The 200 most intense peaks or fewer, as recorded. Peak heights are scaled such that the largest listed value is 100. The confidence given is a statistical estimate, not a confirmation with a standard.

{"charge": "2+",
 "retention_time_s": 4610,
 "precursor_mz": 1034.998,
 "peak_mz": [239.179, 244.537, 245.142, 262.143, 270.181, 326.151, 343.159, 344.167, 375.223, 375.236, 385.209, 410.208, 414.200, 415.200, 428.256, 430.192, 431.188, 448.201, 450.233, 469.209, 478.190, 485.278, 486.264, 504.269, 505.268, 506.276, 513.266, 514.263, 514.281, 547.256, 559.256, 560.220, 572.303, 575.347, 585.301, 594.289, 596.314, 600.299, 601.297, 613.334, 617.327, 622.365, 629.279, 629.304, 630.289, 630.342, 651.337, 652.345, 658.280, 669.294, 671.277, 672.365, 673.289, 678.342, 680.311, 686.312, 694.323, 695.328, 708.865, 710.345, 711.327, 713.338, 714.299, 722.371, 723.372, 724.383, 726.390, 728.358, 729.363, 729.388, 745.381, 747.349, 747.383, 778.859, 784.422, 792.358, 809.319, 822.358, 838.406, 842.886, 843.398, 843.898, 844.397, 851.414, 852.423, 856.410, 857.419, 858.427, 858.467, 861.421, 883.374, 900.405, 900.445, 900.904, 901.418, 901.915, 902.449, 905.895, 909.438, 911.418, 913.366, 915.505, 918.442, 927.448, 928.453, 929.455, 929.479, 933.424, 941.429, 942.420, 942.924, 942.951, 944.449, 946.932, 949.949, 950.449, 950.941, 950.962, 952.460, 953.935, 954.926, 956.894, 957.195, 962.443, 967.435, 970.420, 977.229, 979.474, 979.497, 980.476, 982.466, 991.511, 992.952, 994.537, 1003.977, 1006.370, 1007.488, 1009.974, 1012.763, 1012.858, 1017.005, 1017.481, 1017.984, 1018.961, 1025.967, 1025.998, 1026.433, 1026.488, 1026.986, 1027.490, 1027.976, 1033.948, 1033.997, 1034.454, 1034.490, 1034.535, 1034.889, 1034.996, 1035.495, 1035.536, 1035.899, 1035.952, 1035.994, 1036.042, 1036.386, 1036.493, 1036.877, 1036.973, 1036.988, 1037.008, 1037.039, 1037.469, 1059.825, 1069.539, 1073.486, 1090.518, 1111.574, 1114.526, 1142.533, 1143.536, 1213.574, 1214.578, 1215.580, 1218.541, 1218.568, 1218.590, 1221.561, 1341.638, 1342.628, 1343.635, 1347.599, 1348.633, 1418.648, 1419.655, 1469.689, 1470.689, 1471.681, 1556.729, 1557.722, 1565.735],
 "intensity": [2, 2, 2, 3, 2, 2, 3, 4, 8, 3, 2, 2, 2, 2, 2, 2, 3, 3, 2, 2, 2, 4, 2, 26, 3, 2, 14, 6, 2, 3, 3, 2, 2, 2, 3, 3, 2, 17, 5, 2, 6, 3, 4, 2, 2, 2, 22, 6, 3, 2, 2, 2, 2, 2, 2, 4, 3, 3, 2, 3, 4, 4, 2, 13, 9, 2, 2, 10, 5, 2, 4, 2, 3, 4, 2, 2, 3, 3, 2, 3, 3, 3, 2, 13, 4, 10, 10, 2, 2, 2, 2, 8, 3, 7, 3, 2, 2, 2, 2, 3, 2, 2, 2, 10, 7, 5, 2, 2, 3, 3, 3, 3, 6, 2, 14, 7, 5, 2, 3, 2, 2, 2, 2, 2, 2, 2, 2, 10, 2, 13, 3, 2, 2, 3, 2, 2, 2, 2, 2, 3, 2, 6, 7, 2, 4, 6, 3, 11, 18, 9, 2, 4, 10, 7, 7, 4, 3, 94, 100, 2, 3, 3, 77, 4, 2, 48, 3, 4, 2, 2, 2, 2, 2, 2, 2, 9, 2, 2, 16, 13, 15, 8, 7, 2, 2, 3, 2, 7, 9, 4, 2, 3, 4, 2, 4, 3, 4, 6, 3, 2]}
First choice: GIVDQSQQAYQEAFEIS(fo)K
Conf.: strong
Elemental formula: C90H137N23O33 | Backbone bonds with an ion: 15 of 17 | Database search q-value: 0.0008 | From protein: 14-3-3 protein zeta/delta (YWHAZ, P63104) | Location: 140-157 | Protein's organism: Homo sapiens | Neutral mass: 2067.981 Da
Peak annotations: {"262.14": "y2", "375.22": "y3", "504.27": "y4", "651.34": "y5", "722.37": "y6", "851.41": "y7", "979.47": "y8", "1142.53": "y9", "1213.57": "y10", "1341.64": "y11", "1469.69": "y12", "1556.73": "y13", "778.86": "y13^2+", "842.89": "y14^2+", "900.41": "y15^2+", "949.95": "y16^2+", "270.18": "b3", "385.21": "b4", "513.27": "b5", "600.30": "b6", "728.36": "b7", "856.41": "b8", "927.45": "b9", "1090.52": "b10", "1218.57": "b11", "1347.60": "b12", "1418.65": "b13", "1565.74": "b14", "486.26": "y4-18", "962.44": "y8-17", "941.43": "y16-17^2+", "710.35": "b7-18", "711.33": "b7-17", "838.41": "b8-18", "909.44": "b9-18", "1073.49": "b10-17", "572.30": "a6", "1026.00": "p-18^2+", "1026.49": "p-17^2+", "1035.00": "p^2+", "343.16": "int. VDQ", "430.19": "int. VDQS", "652.35": "y5 13C", "723.37": "y6 13C", "729.36": "b7 13C", "852.42": "y7 13C", "857.42": "b8 13C", "858.43": "b8 13C2", "900.90": "y15^2+ 13C", "928.45": "b9 13C", "929.46": "b9 13C2", "950.45": "y16^2+ 13C", "1026.99": "p-17^2+ 13C", "1027.49": "p-17^2+ 13C2", "1035.50": "p^2+ 13C", "1143.54": "y9 13C", "1214.58": "y10 13C", "1215.58": "y10 13C2", "1419.66": "b13 13C", "1470.69": "y12 13C", "1471.68": "y12 13C2", "1557.72": "y13 13C"}

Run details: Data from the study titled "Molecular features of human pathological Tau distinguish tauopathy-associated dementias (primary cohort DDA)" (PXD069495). Origin (species): Homo sapiens. The sample: material: cerebral cortex; clinical group: chronic traumatic encephalopathy; extract: sarkosyl-insoluble fraction. Digestion: trypsin. Measurements were performed with timsTOF Pro as the instrument.